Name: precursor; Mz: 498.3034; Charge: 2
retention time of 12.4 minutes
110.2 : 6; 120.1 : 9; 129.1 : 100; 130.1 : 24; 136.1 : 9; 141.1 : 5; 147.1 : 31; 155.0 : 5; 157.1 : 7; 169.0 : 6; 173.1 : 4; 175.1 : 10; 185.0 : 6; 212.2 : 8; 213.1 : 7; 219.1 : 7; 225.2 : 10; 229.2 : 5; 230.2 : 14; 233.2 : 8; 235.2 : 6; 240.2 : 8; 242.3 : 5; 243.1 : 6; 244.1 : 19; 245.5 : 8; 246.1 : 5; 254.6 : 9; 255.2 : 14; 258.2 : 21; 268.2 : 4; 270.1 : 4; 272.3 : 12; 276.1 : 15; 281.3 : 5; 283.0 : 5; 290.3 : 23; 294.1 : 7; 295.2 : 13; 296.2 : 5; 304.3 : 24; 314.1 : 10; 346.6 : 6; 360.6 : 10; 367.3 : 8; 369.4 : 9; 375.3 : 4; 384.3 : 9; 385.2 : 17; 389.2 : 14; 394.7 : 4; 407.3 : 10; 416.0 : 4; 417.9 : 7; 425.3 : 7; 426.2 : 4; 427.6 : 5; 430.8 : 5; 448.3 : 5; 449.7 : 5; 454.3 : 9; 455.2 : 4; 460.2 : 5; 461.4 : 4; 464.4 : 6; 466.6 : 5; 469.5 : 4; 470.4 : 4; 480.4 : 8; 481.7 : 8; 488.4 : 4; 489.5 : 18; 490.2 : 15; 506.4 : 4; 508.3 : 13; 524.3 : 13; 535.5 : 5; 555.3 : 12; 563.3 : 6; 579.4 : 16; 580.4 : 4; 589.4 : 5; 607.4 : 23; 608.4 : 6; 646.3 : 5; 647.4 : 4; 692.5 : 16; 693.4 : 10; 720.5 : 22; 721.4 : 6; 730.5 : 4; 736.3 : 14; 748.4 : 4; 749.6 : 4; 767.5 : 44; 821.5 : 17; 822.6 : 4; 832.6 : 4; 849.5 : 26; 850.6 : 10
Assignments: 129.1 (a(1) or y(1)-18), 147.1 (y(1)), 242.3 (a(2)), 258.2 (y(2)-18), 270.1 (b(2)), 276.1 (y(2)), 295.2 (y(5)(2+) or b(5)-18(2+)), 389.2 (y(3) or b(3)-18), 407.3 (b(3)), 470.4 (y(4)-18), 488.4 (y(4)), 489.5 (parent-18(2+)), 508.3 (b(4)), 579.4 (a(5)), 607.4 (b(5)), 608.4 (b(5) isotope), 720.5 (b(6)), 721.4 (b(6) isotope), 821.5 (y(7)-18 or a(7)), 849.5 (b(7)), 850.6 (b(7) isotope)
Call: RLHTVLEK
Probability correct: 99%
Mods: none
Monoisotopic mass: 994.5924 Da
Matched intensity: 36%
Cleavages seen: 6 of 7
Order not fixed by the main ion series: R1-L2

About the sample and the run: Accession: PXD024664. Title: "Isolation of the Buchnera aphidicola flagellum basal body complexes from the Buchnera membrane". The sample was sourced from Buchnera aphidicola str. APS (Acyrthosiphon pisum). Sample conditions: strain: APS (symbiont of Acyrthosiphon pisum); material: Buchnera cells isolated from pea aphids; host: Acyrthosiphon pisum line LSR1, 4th instar. The enzyme used for digestion was trypsin. For these measurements the instrument was Orbitrap Fusion. Low-resolution MS/MS; allow 0.5 m/z on fragment masses.